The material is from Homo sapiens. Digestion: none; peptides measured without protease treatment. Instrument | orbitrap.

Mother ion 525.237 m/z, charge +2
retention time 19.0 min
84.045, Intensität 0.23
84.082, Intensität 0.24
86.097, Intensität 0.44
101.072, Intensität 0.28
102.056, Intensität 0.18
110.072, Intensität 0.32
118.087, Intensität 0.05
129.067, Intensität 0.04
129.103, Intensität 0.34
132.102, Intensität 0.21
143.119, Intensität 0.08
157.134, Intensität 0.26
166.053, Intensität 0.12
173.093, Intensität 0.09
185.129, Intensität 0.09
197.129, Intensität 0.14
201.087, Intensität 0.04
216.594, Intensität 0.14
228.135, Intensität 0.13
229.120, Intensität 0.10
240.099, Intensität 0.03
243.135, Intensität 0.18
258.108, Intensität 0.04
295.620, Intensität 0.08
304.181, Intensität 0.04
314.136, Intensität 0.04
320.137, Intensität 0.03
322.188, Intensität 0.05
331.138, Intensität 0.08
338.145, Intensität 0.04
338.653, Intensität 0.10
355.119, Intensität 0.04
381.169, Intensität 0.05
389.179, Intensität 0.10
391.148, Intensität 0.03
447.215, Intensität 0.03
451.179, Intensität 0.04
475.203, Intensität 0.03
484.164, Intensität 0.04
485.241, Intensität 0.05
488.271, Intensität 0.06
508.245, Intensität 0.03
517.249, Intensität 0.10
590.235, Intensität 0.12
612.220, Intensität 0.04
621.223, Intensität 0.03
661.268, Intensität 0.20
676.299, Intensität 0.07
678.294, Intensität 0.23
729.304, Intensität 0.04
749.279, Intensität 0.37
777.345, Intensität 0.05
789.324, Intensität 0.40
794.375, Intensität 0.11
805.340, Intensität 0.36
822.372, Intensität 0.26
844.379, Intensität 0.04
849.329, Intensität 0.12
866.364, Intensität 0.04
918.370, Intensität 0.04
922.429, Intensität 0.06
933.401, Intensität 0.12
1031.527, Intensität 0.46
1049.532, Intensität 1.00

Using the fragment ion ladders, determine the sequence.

Precursor: m/z 525.237; charge: 2+; neutral mass: 1048.459 Da.

b ions read from the N-terminal end; the starting point is a proton (1.007):
b2 201.087: +200.080 = a gap (could be A + E, or C + P, in either order)
b3 338.145: +137.058 = H
b4 475.203: +137.058 = H
b5 590.235: +115.032 = D
b6 661.268: +71.033 = A
b7 789.324: +128.056 = Q
b8 918.370: +129.046 = E
Step from the final b ion to the whole peptide (MH+ - H2O): 113.09 = L/I

Partial sequence: {200.080}HHDAQEL. I and L are not distinguished.

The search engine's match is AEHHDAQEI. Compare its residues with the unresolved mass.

200.080 Da is AE, whose residues add up to 200.080.
The whole peptide comes to 1048.457 Da, against 1048.459 measured.

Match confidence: firm, 99%
Fragment matches: 84.045 [imm(E-H2O)], 86.097 [imm(L/I)], 101.072 [imm(Q)], 102.056 [imm(E)], 110.072 [imm(H)], 132.102 [y(1)], 173.093 [a(2)], 201.087 [b(2)], 243.135 [y(2)-H2O], 295.620 [b(5)++], 320.137 [b(3)-H2O], 331.138 [b(6)++], 338.145 [b(3)], 451.179 [b(8)-NH3++], 475.203 [b(4)], 590.235 [b(5)], 661.268 [b(6)], 789.324 [b(7)], 918.370 [b(8)]